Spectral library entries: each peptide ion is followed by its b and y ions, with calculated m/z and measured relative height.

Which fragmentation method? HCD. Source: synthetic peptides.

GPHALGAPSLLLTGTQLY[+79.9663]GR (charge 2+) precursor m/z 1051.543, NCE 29
- 1810.9463, 50 y17
- 1739.9092, 150 y16
- 1626.8251, 410 y15
- 1569.8036, 60 y14
- 1498.7665, 809 y13
- 1314.6818, 40 y11
- 1201.5977, 70 y10
- 1127.6571, 50 b12
- 1088.5135, 110 y9
- 1014.5731, 160 b11
- 974.5062, 410 y18 2+
- 901.4890, 50 b10
- 874.3818, 150 y7
- 604.3202, 999 b7
- 588.2542, 40 y4
- 533.2831, 210 b6
- 476.2616, 500 b5
- 363.1775, 420 b4
- 292.1404, 220 b3
- 232.1404, 30 y2
- 155.0815, 20 b2

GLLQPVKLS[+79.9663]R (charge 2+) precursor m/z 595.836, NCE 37
- 779.4175, 410 y6
- 412.2554, 120 b4
- 284.1969, 999 b3
- 175.1190, 310 y1
- 171.1128, 939 b2

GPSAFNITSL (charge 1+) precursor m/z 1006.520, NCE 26
- 949.4989, 38 y9
- 875.4258, 434 b9
- 852.4462, 19 y8
- 788.3937, 641 b8
- 765.4141, 38 y7
- 694.3770, 132 y6
- 687.3461, 999 b7
- 574.2620, 283 b6
- 547.3086, 151 y5
- 460.2191, 226 b5
- 433.2657, 38 y4
- 320.1816, 113 y3
- 313.1506, 94 b4
- 242.1135, 19 b3

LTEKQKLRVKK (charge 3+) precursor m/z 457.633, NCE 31
- 899.6149, 70 y7
- 771.5563, 70 y6
- 728.4301, 20 b6
- 643.4614, 60 y5
- 629.4037, 999 y10 2+
- 612.8929, 320 b10 2+
- 578.8799, 689 y9 2+
- 514.3586, 290 y8 2+
- 450.3111, 90 y7 2+
- 275.2078, 30 y2
- 215.1390, 170 b2
- 147.1128, 210 y1

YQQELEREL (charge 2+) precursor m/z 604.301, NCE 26
- 916.4734, 999 y7
- 788.4149, 300 y6
- 659.3723, 160 y5
- 549.2303, 40 b4
- 546.2882, 130 y4
- 538.7540, 80 b8 2+
- 458.7404, 70 y7 2+
- 420.1878, 70 b3
- 417.2456, 100 y3
- 292.1292, 390 b2

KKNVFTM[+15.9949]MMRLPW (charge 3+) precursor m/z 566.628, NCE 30
- 1081.4991, 90 y8
- 980.4515, 190 y7
- 833.4161, 230 y6
- 747.3931, 130 b12 2+
- 702.3755, 380 y5
- 698.8667, 649 b11 2+
- 642.3247, 390 b10 2+
- 617.3770, 120 b5
- 571.3351, 230 y4
- 490.7294, 60 y7 2+
- 470.3085, 110 b4
- 433.2336, 50 b7 2+
- 415.2340, 70 y3
- 371.2401, 30 b3
- 359.7159, 50 b6 2+
- 309.1921, 30 b5 2+
- 302.1499, 999 y2
- 257.1972, 60 b2
- 205.0972, 709 y1
- 186.1237, 70 b3 2+
- 129.1022, 270 b2 2+

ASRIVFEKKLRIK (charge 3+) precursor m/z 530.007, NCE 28
- 803.4410, 999 b7
- 657.4770, 749 y5
- 529.3820, 999 y4
- 393.2896, 999 y6 2+
- 329.2421, 250 y5 2+

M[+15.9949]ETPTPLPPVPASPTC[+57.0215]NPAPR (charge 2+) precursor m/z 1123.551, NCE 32
- 1868.9688, 30 y18
- 1670.8683, 190 y16
- 1460.7314, 999 y14
- 1363.6787, 130 y13
- 1167.5575, 609 y11
- 1079.5442, 70 b10
- 1070.5048, 40 y10
- 999.4677, 40 y9
- 985.5118, 40 y19 2+
- 934.9880, 40 y18 2+
- 912.4356, 120 y8
- 835.9378, 50 y16 2+
- 815.3829, 20 y7
- 786.3702, 140 b7
- 730.8694, 939 y14 2+
- 714.3351, 20 y6
- 584.2824, 40 y11 2+
- 576.2334, 90 b5
- 475.1857, 30 b4
- 440.2616, 80 y4
- 378.1329, 260 b3
- 277.0853, 280 b2
- 272.1717, 70 y2
- 175.1190, 40 y1

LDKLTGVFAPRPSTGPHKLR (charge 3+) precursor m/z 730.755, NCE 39
- 1039.0869, 40 y19 2+
- 992.5636, 350 y9
- 981.5734, 100 y18 2+
- 917.5259, 470 y17 2+
- 895.5108, 80 y8
- 860.9839, 999 y16 2+
- 810.4601, 500 y15 2+
- 808.4788, 50 y7
- 781.9493, 90 y14 2+
- 732.4152, 230 y13 2+
- 707.4311, 70 y6
- 658.8809, 120 y12 2+
- 628.3665, 20 b6
- 623.3624, 130 y11 2+
- 571.3450, 30 b5
- 496.7854, 60 y9 2+
- 470.2973, 230 b4
- 448.2591, 30 y8 2+
- 416.2980, 40 y3
- 357.2133, 130 b3
- 288.2030, 80 y2
- 229.1183, 70 b2
- 175.1190, 529 y1